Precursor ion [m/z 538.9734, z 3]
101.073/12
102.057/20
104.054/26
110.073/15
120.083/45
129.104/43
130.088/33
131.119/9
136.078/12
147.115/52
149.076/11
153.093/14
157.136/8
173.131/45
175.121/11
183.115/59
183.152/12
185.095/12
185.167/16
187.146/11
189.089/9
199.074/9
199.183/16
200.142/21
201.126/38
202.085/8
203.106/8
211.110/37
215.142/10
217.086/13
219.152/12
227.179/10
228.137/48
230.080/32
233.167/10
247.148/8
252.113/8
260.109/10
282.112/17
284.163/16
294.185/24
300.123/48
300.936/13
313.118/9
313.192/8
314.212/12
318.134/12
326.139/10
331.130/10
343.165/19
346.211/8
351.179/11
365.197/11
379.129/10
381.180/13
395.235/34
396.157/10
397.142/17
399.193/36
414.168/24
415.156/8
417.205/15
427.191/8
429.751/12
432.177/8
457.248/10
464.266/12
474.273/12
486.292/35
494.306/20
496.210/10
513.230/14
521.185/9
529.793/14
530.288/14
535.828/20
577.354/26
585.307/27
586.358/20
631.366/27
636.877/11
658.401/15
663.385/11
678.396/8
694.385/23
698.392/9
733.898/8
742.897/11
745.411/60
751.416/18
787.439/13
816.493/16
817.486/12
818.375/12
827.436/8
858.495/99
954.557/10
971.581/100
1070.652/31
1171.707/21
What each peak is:
147.115,y1
294.185,y2
395.235,y3
494.306,y4
631.366,y5
745.411,y6
858.495,y7
429.751,y7++
971.581,y8
486.292,y8++
1070.652,y9
535.828,y9++
1171.707,y10
586.358,y10++
636.877,y11++
694.385,y12++
751.416,y13++
228.137,b2
343.165,b3
129.104,y1-H2O
130.088,y1-NH3
954.557,y8-NH3
577.354,y10-H2O++
742.897,y13-NH3++
211.110,b2-NH3
326.139,b3-NH3
427.191,b4-NH3
200.142,a2
173.131,int(TV-CO)
183.115,int(TV-H2O)
185.095,int(TT-H2O)
189.089,int(DT-CO)
199.074,int(DT-H2O)
199.183,int(IL-CO)
201.126,int(TV)
202.085,int(ND-CO)
203.106,int(TT)
217.086,int(DT)
227.179,int(IL)
230.080,int(ND)
252.113,int(NH)
300.123,int(DTT-H2O)
313.118,int(NDT-H2O)
314.212,int(TVI)
318.134,int(DTT)
331.130,int(NDT)
351.179,int(NHV)
365.197,int(LNH)
417.205,int(DTTV)
432.177,int(NDTT)
464.266,int(LNHV)
110.073,Imm-H
120.083,Imm-F
Rank 1: LNDTTVILNHVTFK
Match confidence: almost certain, 99%
Chemical formula: C73H119N19O22 | Monoisotopic mass: 1613.8777 Da | Mass error: +12.8 ppm | Explained intensity: 69% | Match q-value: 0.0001 | Order not fixed by the main ion series: none

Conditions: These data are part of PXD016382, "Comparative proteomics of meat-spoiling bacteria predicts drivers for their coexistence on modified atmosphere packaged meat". Conditions of this sample: material: bacterial cells; medium: meat simulation medium; time: exponential growth phase. The proteins had been digested by trypsin. The peptide ions were fragmented by HCD; the mass spectrometer was Q Exactive HF-X.